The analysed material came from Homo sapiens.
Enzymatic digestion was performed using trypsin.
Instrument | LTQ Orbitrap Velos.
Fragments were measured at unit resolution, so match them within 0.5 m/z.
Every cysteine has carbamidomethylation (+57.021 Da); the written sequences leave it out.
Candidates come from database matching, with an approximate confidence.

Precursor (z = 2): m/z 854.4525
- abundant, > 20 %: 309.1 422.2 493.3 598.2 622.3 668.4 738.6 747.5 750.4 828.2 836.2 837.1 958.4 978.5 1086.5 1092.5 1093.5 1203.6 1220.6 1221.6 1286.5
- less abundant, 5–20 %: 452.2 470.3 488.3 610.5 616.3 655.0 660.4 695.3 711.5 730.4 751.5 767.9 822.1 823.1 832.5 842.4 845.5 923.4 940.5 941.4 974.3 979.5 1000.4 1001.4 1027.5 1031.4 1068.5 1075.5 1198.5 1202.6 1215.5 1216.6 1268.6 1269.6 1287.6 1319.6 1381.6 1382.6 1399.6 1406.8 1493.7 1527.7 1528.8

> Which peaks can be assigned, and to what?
[(309.1, "y2"), (422.2, "y3"), (493.3, "y4"), (622.3, "y5"), (750.4, "y6"), (978.5, "y8"), (1092.5, "y9"), (1220.6, "y10"), (1319.6, "y11"), (660.4, "y11^2"), (1406.8, "y12"), (1493.7, "y13"), (747.5, "y13^2"), (488.3, "b5"), (616.3, "b6"), (730.4, "b7"), (958.4, "b9"), (1086.5, "b10"), (1215.5, "b11"), (1286.5, "b12"), (1399.6, "b13"), (1527.7, "b14"), (1075.5, "y9-17"), (1202.6, "y10-18"), (1203.6, "y10-17"), (470.3, "b5-18"), (842.4, "b8-17"), (940.5, "b9-18"), (1068.5, "b10-18"), (1198.5, "b11-17"), (1268.6, "b12-18"), (1381.6, "b13-18"), (1382.6, "b13-17"), (845.5, "precursor-18^2"), (751.5, "y6+i"), (979.5, "y8+i"), (1093.5, "y9+i"), (1216.6, "b11+i"), (1221.6, "y10+i"), (1287.6, "b12+i"), (1528.8, "b14+i")]

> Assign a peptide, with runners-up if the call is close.
TLSSVQNEVQEALQR(+6) - near certain

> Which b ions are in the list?
b5, b6, b7, b9, b10, b11, b12, b13 and b14.